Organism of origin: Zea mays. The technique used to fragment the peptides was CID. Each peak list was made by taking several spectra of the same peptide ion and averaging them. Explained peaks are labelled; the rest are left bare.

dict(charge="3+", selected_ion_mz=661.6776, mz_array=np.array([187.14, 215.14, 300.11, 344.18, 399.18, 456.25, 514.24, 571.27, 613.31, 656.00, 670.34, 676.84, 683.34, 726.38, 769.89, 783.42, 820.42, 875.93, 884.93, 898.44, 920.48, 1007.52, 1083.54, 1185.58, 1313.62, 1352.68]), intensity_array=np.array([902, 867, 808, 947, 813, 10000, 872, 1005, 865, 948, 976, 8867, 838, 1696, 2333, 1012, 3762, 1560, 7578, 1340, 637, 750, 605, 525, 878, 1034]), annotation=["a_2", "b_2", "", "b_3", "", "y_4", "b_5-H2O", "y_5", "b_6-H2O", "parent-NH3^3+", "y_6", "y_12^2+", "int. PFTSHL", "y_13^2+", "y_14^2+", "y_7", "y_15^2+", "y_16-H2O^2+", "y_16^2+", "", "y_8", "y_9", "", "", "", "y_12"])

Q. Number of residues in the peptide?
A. Residues: 18.

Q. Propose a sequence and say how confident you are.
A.
1) TIETSVPFTSHLVDPPSR, probability 99%

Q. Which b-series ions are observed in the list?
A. b2 and b3.